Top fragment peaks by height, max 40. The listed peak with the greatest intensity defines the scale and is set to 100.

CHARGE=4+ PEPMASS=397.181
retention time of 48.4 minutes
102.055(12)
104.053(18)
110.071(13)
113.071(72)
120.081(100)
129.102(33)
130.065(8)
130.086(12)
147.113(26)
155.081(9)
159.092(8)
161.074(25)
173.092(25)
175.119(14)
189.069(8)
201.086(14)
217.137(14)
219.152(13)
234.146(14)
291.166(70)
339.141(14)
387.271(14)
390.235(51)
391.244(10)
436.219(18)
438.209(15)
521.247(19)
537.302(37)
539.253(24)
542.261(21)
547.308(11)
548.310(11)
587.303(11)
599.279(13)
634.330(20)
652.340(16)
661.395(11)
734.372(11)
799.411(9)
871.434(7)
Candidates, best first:
1. GMAENPDHFFQHR (99%)
Elemental formula: C69H96N22O20S; Monoisotopic mass: 1584.6892 Da; Explained intensity: 32%; Bond coverage: 7 of 12; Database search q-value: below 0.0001; Observed mass: 1584.695 Da; Residues the ladder does not order: G1-M2, A3-E4, P6-D7, F10-H12
Labelled peaks: 102.055 immonium E; 104.053 immonium M; 110.071 immonium H; 120.081 immonium F; 161.074 a2; 175.119 y1; 189.069 b2; 436.219 y6^2+; 542.261 y8^2+; 587.303 y4; 599.279 y9^2+; 734.372 y5; 871.434 y6
Further peaks fit a co-eluting peptide: SNHVTLFVGSK, 3+, precursor 396.88. Ions: 147.113 y1; 234.146 y2; 291.166 y3; 339.141 b3; 390.235 y4; 438.209 b4; 537.302 y5; 539.253 b5; 652.340 b6; 799.411 b7

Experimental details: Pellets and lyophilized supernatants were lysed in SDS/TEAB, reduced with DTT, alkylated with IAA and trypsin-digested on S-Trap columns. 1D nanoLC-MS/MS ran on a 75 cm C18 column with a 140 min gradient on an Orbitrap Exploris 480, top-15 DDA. Digestion: trypsin. Instrument = Orbitrap Exploris 480; fragmentation = HCD.